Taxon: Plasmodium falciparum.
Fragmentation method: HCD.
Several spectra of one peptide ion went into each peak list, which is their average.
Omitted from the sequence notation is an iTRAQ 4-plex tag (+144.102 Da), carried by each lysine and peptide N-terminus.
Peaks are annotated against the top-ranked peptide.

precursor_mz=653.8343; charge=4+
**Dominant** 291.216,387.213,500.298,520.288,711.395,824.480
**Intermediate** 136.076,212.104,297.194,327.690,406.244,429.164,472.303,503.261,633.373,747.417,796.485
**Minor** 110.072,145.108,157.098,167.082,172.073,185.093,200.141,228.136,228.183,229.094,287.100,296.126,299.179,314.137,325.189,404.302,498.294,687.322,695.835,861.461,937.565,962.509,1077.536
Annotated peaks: 291.22 (y1 +K) | 406.24 (y2 +D) | 520.29 (y3 +N) | 633.37 (y4 +L) | 747.42 (y5 +N) | 861.46 (y6 +N) | 962.51 (y7 +T) | 1077.54 (y8 +D) | 695.84 (y11 2+ +PSE) | 387.21 (b3 +AGN) | 500.30 (b4 +L) | 711.40 (b7 +PGG) | 824.48 (b8 +I) | 937.57 (b9 +I) | 503.26 (y3-NH3) | 687.32 (y11-NH3 2+) | 472.30 (a4) | 796.49 (a8) | 157.10 (internal PS-CO) | 167.08 (internal PS-H2O) | 172.07 (internal GN) | 185.09 (internal PS) | 200.14 (internal NL-CO) | 212.10 (internal NP) | 228.14 (internal NL) | 229.09 (internal NN) | 296.13 (internal PSE-H2O) | 314.14 (internal PSE) | 325.19 (internal NLP) | 429.16 (internal PSED) | 145.11 (tag ion)
Possible peptides:
1. AGNLPGGIINGNPSEDTNNLNDK, 99%
Modified residues: only the fixed ones
Matched intensity: 89%
Order taken from the database: A1-N3, P5-G7, N10-N12, P13-E15